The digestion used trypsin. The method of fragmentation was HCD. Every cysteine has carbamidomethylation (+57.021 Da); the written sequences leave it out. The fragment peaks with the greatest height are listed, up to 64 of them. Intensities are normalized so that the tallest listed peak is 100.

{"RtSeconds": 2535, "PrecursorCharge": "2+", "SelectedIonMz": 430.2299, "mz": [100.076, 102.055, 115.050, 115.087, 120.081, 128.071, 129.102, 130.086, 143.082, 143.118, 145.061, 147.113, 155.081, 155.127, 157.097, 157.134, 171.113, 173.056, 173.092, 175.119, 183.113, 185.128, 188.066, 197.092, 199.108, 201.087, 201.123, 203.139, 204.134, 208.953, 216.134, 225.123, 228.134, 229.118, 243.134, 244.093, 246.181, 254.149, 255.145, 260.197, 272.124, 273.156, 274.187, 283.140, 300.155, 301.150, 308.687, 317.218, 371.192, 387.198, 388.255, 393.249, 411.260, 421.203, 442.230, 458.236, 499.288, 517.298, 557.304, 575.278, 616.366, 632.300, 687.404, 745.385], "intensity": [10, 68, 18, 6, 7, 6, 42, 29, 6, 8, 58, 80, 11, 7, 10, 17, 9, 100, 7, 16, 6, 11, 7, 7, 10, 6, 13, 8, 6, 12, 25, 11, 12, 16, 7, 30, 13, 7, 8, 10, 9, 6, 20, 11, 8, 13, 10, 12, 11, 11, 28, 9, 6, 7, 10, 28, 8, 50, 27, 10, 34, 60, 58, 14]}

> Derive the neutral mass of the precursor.
858.445 Da. Working: subtract the proton mass 1.00728 from the m/z, then multiply by 2.

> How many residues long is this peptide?
Residues: 8.

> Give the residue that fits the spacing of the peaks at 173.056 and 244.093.
The distance between the peaks is 71.037, which fits the residue mass of alanine (A), 71.037.

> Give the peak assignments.
b1 = 173.06; y1 = 147.11; imm. E = 102.06; a1 = 145.06; y7 = 687.40; y5 = 517.30; y1-H2O = 129.10; y6 = 616.37; b2 = 244.09; y1-NH3 = 130.09; y4 = 388.26; int(VE) = 229.12; y2 = 246.18; int(VE-CO) = 201.12; y3 = 317.22; int(AVEA) = 371.19; y6++ = 308.69; int(AV) = 171.11; int(EAA) = 272.12; y5-H2O = 499.29; int(AV-CO) = 143.12; int(AVE) = 300.16; int(EA-CO) = 173.09; int(EA) = 201.09; int(AA-CO) = 115.09; int(AA) = 143.08

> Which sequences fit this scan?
{"[Carbamyl]-EAVEAAVK": "99%"}

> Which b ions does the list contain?
b1 and b2.

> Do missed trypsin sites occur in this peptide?
Zero.